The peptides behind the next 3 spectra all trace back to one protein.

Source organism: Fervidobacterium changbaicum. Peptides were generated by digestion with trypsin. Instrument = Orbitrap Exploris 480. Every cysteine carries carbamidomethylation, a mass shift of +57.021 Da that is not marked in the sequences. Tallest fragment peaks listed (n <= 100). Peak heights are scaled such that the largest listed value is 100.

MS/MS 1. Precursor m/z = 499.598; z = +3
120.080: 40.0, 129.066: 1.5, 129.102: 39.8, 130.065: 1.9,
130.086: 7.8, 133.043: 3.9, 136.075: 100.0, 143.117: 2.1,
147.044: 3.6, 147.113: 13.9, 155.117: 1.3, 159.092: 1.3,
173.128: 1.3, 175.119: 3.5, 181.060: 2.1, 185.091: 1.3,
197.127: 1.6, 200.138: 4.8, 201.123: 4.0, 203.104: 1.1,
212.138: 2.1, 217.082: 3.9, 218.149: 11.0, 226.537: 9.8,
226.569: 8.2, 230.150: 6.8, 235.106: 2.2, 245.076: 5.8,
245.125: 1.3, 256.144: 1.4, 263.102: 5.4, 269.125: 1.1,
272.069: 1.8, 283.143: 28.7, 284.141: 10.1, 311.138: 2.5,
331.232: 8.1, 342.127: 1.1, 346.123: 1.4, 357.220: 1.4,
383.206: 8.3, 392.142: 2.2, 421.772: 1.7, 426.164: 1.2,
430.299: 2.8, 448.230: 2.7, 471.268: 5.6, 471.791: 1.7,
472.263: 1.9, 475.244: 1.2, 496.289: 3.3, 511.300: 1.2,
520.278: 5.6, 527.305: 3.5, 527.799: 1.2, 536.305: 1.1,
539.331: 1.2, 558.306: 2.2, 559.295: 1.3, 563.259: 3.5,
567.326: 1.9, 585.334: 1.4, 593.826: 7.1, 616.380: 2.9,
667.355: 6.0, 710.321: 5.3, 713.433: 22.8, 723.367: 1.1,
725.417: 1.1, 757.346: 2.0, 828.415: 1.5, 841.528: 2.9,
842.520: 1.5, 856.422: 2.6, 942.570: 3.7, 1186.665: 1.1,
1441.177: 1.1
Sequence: YFDETKPWVLAK
Probability correct: 99%
Matched peaks: {"y1 +K": 147.11, "y2 +A": 218.15, "y3 +L": 331.23, "y4 +V": 430.30, "y5 +W": 616.38, "y6 +P": 713.43, "y6²⁺": 357.22, "y7 +K": 841.53, "y8 +T": 942.57, "y8²⁺": 471.79, "y10²⁺ +DE": 593.83, "y11²⁺ +F": 667.36, "b2 +YF": 311.14, "b3 +D": 426.16, "y1-H2O": 129.10, "y1-NH3": 130.09, "y2-H2O": 200.14, "y2-NH3": 201.12, "y9-H2O²⁺": 527.31, "y9-NH3²⁺": 527.80, "a2": 283.14, "TK-H2O internal": 212.14, "DE-CO internal": 217.08, "TK internal": 230.15, "FD-CO internal": 235.11, "DE internal": 245.08, "PW-CO internal": 256.14, "FD internal": 263.10, "PW internal": 284.14, "DET internal": 346.12, "PWV internal": 383.21, "FDE internal": 392.14, "PWVL internal": 496.29, "KPWV internal": 511.30, "PWVLA internal": 567.33, "imm(F)": 120.08, "imm(Y)": 136.08, "imm(W)": 159.09}

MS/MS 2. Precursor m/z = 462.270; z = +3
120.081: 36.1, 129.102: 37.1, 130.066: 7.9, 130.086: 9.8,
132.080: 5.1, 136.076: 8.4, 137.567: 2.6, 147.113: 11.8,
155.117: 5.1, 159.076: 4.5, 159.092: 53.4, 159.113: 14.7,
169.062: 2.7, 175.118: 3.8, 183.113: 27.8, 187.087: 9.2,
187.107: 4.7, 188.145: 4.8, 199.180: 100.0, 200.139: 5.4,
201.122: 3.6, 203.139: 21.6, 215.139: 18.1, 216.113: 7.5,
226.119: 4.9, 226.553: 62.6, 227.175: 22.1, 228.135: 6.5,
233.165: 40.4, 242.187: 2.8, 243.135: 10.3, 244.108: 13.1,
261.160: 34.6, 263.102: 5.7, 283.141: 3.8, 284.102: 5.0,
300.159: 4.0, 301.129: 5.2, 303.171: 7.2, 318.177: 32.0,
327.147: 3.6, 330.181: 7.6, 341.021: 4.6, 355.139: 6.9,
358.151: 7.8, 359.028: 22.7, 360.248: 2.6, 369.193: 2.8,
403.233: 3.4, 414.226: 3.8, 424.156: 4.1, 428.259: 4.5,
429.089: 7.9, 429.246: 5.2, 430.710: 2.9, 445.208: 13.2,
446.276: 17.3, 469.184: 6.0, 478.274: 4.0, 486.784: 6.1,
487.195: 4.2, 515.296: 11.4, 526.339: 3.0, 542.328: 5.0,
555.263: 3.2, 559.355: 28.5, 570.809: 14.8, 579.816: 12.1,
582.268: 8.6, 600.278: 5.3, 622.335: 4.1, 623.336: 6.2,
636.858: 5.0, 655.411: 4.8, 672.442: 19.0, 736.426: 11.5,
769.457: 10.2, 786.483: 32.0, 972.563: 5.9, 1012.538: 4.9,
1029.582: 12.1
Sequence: LLEGWNILKGNK
Probability correct: 99%
Matched peaks: {"y1 +K": 147.11, "y3 +GN": 318.18, "y4 +K": 446.28, "y5 +L": 559.36, "y6 +I": 672.44, "y7 +N": 786.48, "y8 +W": 972.56, "y8²⁺": 486.78, "y9 +G": 1029.58, "y9²⁺": 515.30, "y10²⁺ +E": 579.82, "b2 +LL": 227.18, "y1-H2O": 129.10, "y1-NH3": 130.09, "y4-H2O": 428.26, "y4-NH3": 429.25, "y5-NH3": 542.33, "y6-NH3": 655.41, "y7-NH3": 769.46, "y8-NH3²⁺": 478.27, "y10-H2O²⁺": 570.81, "a2": 199.18, "NI-CO internal": 200.14, "LE-CO internal": 215.14, "GW-CO internal": 216.11, "NI internal": 228.14, "LK internal": 242.19, "LE internal": 243.14, "GW internal": 244.11, "WN internal": 301.13, "GWN internal": 358.15, "EGWN internal": 487.20, "imm(W)": 159.09}

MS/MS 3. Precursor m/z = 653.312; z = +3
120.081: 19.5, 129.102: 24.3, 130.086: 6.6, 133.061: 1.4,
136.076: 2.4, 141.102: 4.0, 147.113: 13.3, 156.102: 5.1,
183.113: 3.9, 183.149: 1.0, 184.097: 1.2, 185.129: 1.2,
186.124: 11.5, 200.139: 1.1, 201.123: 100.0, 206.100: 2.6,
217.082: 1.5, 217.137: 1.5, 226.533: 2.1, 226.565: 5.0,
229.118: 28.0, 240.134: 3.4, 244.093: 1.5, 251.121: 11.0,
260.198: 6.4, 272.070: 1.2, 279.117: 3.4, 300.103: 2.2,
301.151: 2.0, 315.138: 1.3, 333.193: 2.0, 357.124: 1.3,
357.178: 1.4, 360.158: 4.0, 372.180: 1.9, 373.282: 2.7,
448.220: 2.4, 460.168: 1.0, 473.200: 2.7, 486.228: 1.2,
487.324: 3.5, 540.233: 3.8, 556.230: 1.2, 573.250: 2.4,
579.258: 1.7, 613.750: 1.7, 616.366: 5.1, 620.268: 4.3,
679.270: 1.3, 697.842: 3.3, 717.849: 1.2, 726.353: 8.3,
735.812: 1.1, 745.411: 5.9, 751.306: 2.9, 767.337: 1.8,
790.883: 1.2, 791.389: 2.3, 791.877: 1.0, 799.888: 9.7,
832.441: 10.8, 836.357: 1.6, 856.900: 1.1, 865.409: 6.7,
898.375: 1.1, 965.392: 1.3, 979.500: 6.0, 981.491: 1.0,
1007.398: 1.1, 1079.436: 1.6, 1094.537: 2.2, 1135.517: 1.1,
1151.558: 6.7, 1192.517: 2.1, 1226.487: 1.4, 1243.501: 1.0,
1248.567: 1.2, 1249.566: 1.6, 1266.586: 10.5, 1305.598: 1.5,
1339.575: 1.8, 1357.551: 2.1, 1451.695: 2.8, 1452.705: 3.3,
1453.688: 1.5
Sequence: DIMFGKDGDFSEENLIK
Probability correct: 99%
Matched peaks: {"y1 +K": 147.11, "y2 +I": 260.20, "y3 +L": 373.28, "y4 +N": 487.32, "y5 +E": 616.37, "y6 +E": 745.41, "y7 +S": 832.44, "y9 +DF": 1094.54, "y10 +G": 1151.56, "y11 +D": 1266.59, "y12²⁺ +K": 697.84, "y13 +G": 1451.70, "y13²⁺": 726.35, "y14²⁺ +F": 799.89, "y15²⁺ +M": 865.41, "b2 +DI": 229.12, "b3 +M": 360.16, "y1-H2O": 129.10, "y1-NH3": 130.09, "y11-H2O": 1248.57, "y11-NH3": 1249.57, "y14-H2O²⁺": 790.88, "y15-NH3²⁺": 856.90, "a2": 201.12, "GK internal": 186.12, "SE internal": 217.08, "EN internal": 244.09, "MF-CO internal": 251.12, "MF internal": 279.12, "GKD internal": 301.15, "FGK internal": 333.19, "ENL internal": 357.18, "FGKD internal": 448.22, "SEEN internal": 460.17, "imm(F)": 120.08, "y14-H2O²⁺+i": 791.39, "y13+i": 1452.71}

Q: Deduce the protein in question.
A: Methionine--tRNA ligase (metG, A0ABX5QQR1).

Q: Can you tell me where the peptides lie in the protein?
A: DIMFGKDGDFSEENLIK (329-345), YFDETKPWVLAK (424-435), LLEGWNILKGNK (485-496).

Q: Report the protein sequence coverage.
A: In residues: 41 of 655, or 6%.